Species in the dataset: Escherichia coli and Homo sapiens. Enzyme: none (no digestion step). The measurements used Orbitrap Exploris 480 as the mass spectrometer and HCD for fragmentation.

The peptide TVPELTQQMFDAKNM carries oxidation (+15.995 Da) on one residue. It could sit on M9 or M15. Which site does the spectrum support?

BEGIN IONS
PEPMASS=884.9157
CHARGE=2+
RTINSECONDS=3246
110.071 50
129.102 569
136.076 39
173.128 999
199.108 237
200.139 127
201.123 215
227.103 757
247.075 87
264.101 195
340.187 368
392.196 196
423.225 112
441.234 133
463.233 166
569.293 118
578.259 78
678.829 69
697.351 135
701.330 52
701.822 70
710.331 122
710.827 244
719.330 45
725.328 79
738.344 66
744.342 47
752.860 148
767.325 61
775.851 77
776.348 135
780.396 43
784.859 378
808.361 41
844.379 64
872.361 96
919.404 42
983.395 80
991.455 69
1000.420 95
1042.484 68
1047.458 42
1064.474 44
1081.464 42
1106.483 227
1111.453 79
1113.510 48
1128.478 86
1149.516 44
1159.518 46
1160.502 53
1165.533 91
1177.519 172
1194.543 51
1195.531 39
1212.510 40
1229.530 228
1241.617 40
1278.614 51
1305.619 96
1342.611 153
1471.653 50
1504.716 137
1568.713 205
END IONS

Modification site M9, peptide TVPELTQQM[Oxidation]FDAKNM. Take y2 at 264.101, y3 at 392.196 and y4 at 463.233: this evidence fits M9 and not M15.

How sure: high, 99%
Peak identities: 173.128 [a2], 199.108 [int PE-CO], 200.139 [int AK], 201.123 [b2], 227.103 [int PE], 247.075 [y2-NH3], 264.101 [y2], 340.187 [int PEL], 392.196 [y3], 441.234 [int PELT], 463.233 [y4], 569.293 [int PELTQ], 578.259 [y5], 697.351 [int PELTQQ], 725.328 [y6], 752.860 [y13-CH4SO++], 775.851 [y13-H2O++], 776.348 [y13-NH3++], 784.859 [y13++], 808.361 [y7-CH4SO], 872.361 [y7], 983.395 [y8-NH3], 1000.420 [y8], 1111.453 [y9-NH3], 1128.478 [y9], 1165.533 [y10-CH4SO], 1212.510 [y10-NH3], 1229.530 [y10], 1278.614 [y11-CH4SO], 1342.611 [y11], 1471.653 [y12], 1504.716 [y13-CH4SO], 1568.713 [y13]